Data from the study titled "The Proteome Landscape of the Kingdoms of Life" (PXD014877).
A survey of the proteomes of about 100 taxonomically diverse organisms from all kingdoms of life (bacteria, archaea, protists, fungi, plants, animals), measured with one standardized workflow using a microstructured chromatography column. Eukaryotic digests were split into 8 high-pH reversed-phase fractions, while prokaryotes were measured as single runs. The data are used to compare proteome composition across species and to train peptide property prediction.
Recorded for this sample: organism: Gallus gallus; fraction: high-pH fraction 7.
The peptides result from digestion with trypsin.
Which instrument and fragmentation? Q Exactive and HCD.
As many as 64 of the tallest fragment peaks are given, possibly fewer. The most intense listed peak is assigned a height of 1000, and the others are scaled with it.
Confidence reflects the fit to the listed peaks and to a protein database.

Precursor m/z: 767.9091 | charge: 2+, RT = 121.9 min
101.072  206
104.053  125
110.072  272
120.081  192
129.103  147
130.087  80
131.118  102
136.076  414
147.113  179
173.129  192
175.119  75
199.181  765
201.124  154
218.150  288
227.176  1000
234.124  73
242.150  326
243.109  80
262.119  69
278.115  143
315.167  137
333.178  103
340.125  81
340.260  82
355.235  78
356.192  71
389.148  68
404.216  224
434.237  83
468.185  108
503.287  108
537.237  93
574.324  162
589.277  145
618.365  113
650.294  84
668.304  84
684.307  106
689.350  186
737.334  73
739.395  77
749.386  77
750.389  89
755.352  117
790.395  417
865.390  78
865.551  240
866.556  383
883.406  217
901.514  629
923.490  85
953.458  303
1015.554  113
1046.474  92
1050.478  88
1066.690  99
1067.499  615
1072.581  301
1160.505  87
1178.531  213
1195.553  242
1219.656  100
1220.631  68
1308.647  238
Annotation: 147.113 y1+, 218.150 y2+, 333.178 y3+, 404.216 y4+, 503.287 y5+, 574.324 y6+, 689.350 y7+, 790.395 y8+, 953.458 y9+, 1067.499 y10+, 1195.553 y11+, 1308.647 y12+, 227.176 b2+, 340.260 b3+, 129.103 y1-H2O+, 130.087 y1-NH3+, 201.124 y2-NH3+, 315.167 y3-H2O+, 1050.478 y10-NH3+, 1178.531 y11-NH3+, 589.277 y11-H2O++, 199.181 a2+, 242.150 int(LQ), 243.109 int(QN), 278.115 int(NY), 355.235 int(LLQ), 356.192 int(LQN), 101.072 immonium Q, 136.076 immonium Y
Rank 1: ILLQNYTDAVADAK - 0.99
Mods: none
Calculated mass: 1533.8039 Da
Error: -0.1 ppm
Cleavages seen: 12 of 13
From protein: SGT1 homolog, MIS12 kinetochore complex assembly cochaperone (SUGT1, A0A8V0X843)
Protein positions: 49-62
Species: Gallus gallus
Measured neutral mass: 1533.804 Da
Peptide ends: one end was not made by the enzyme
Residues whose order the peaks leave open: none